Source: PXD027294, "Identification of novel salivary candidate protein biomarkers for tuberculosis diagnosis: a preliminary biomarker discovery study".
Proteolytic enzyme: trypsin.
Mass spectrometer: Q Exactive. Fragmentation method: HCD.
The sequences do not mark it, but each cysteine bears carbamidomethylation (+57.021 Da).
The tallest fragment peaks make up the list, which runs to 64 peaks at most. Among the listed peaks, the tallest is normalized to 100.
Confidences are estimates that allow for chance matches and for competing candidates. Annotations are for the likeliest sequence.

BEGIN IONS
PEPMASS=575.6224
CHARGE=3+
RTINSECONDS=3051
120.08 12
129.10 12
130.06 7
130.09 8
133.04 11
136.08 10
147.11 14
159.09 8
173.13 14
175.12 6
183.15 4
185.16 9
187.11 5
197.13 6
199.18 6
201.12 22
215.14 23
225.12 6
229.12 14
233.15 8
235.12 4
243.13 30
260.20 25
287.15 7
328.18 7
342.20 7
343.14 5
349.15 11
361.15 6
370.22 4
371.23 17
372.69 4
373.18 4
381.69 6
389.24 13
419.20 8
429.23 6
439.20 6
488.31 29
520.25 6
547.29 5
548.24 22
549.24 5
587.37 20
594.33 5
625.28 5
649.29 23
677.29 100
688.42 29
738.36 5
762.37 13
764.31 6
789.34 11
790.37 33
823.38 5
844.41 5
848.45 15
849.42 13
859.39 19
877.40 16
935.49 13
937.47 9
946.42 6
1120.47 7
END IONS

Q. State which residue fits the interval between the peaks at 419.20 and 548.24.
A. The gap is 129.04, which matches glutamate (E), residue mass 129.04.

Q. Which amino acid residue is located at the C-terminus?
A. The residue is lysine (K).

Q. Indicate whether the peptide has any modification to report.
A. Nope.

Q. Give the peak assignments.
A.
Imm-F	120.08
y1-H2O	129.10
y1-NH3	130.09
Imm-C(cam)	133.04
y1	147.11
internal LS-CO	173.13
internal LS	201.12
internal EL-CO	215.14
internal EL-H2O	225.12
internal VE	229.12
internal EL	243.13
y2	260.20
b2-NH3	287.15
internal VVE	328.18
internal VEL	342.20
internal LSC-H2O	343.14
internal LSC	361.15
y3-H2O	371.23
y3	389.24
b3	419.20
internal TVVE	429.23
b7++	439.20
y4	488.31
a4	520.25
b4	548.24
y5	587.37
a5	649.29
b5	677.29
y6	688.42
a6	762.37
b6	790.37
y7	848.45
b7-H2O	859.39
b7	877.40
y8	935.49
b9-H2O	1120.47

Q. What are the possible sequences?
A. FRDEELSCTVVELK - very high, 99%